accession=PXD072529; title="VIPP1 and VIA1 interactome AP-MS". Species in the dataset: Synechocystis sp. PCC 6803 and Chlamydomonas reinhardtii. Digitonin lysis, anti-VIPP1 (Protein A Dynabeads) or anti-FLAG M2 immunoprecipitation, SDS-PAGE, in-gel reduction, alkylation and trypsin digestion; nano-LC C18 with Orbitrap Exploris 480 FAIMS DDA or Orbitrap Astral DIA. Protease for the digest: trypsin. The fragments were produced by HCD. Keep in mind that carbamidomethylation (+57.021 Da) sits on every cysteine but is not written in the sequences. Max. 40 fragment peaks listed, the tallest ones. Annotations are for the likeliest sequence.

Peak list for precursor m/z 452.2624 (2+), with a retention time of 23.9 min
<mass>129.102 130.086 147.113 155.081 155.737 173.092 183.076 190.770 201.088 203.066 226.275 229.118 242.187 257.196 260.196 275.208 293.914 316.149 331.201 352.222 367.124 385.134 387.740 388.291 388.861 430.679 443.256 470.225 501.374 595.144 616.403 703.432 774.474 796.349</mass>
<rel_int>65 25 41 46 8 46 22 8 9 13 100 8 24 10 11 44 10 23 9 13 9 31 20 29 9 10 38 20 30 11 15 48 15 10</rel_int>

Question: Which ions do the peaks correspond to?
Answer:
mz,ion
129.102,y1-18
703.432,y6
173.092,a2
275.208,y2
147.113,y1
443.256,prec-18^2
385.134,b4-18
501.374,y4
388.291,y3
130.086,y1-17
242.187,internal IK
316.149,internal SDI
183.076,b2-18
387.740,y7^2
616.403,y5
774.474,y7
203.066,internal SD
352.222,y6^2
257.196,y2-18
201.088,b2
229.118,internal DI

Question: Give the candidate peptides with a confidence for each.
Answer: EASDIIKK 0.99